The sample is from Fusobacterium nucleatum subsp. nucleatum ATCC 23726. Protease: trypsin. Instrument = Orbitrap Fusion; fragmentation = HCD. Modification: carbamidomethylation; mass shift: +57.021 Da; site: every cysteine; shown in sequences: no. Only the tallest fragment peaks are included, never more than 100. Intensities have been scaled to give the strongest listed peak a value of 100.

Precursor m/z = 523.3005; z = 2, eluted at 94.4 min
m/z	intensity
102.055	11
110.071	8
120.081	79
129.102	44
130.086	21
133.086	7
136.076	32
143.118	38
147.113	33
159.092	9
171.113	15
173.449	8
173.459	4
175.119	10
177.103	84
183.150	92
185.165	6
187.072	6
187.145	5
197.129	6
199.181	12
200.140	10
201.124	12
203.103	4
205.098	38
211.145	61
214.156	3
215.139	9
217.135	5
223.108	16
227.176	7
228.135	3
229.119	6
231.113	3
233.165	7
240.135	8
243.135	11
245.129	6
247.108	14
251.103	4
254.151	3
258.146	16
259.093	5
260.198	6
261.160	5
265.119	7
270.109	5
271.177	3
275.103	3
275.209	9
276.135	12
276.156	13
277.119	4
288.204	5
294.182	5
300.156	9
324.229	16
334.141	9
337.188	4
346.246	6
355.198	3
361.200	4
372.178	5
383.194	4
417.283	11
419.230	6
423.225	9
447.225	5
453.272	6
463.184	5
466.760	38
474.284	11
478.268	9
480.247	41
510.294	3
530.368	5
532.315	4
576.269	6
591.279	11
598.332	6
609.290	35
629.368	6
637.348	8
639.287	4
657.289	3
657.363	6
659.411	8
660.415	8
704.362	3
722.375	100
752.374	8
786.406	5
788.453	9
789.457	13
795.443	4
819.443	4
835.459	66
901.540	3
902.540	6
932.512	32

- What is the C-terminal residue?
  Lysine (K).

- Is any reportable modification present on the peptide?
  Nope.

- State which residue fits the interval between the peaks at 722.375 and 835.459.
  The match is leucine or isoleucine (L/I): gap 113.084, residue mass 113.084.

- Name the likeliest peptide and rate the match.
  IPLLEGFEK
Conf.: very high

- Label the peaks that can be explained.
  722.375	y6
183.150	a2
177.103	internal GF-CO
120.081	imm(F)
835.459	y7
211.145	b2
129.102	y1-H2O
480.247	y4
466.760	y8++
205.098	internal GF
609.290	y5
147.113	y1
932.512	y8
130.086	y1-NH3
324.229	b3
258.146	y2-H2O
276.156	y2
199.181	internal LL-CO
591.279	y5-H2O
243.135	internal LE
102.055	imm(E)
423.225	y3
300.156	internal LEG
215.139	internal LE-CO
334.141	internal EGF
227.176	internal LL
453.272	internal PLLE
657.363	internal PLLEGF
187.072	internal EG
463.184	internal EGFE
447.225	internal LEGF
277.119	internal FE
510.294	internal PLLEG
704.362	y6-H2O

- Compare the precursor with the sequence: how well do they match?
  Error +0.9 ppm vs. calculated m/z 523.3001.